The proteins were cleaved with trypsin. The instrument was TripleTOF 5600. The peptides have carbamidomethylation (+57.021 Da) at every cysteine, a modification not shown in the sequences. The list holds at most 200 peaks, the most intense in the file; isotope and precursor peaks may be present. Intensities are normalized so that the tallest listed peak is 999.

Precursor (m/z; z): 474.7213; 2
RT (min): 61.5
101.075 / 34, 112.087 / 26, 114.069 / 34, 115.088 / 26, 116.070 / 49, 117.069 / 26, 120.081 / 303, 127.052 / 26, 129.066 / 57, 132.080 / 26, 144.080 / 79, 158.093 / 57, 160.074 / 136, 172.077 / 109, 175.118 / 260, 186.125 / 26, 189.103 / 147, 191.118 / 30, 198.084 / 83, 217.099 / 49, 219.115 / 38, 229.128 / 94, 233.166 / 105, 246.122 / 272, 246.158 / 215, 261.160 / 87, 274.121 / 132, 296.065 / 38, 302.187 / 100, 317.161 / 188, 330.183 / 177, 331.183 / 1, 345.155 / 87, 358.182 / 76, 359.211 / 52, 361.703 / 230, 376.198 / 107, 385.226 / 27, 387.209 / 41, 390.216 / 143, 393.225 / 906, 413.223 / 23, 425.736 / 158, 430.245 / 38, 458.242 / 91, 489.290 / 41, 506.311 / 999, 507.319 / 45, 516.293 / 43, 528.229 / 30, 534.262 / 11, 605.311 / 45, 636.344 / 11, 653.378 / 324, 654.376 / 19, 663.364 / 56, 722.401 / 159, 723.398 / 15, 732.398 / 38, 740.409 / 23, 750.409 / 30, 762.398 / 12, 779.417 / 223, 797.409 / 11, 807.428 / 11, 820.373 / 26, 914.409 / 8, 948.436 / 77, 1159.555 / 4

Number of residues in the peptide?
8 amino acid residues.

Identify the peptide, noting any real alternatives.
AGS(+79.97)FLFAR
Probability: 0.99
Other contenders: -

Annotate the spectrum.
112.087 immonium R-NH3 | 120.081 immonium F | 129.066 b2 | 158.093 y1-NH3 | 175.118 y1 | 191.118 int FA-CO | 198.084 b3-H3PO4 | 219.115 int FA | 229.128 y2-NH3 | 233.166 int FL-CO | 246.158 y2 | 261.160 int FL | 296.065 b3 | 345.155 b4-H3PO4 | 361.703 y6-H3PO4++ | 376.198 y3-NH3 | 390.216 y7-H3PO4++ | 393.225 y3 | 425.736 precursor-H3PO4++ | 458.242 b5-H3PO4 | 489.290 y4-NH3 | 506.311 y4 | 507.319 y4 iso1 | 605.311 b6-H3PO4 | 636.344 y5-NH3 | 653.378 y5 | 654.376 y5 iso1 | 722.401 y6-H3PO4 | 723.398 y6-H3PO4 iso1 | 779.417 y7-H3PO4 | 820.373 y6 | 948.436 precursor

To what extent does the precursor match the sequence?
The calculated m/z comes out at 474.7206, for an error of +1.5 ppm.

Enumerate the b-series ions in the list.
b2 and b3.

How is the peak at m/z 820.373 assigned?
m/z 820.373 is labelled y6, which refers to the last 6 residues (SFLFAR), charge 1+.

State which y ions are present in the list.
y1, y2, y3, y4, y5 and y6.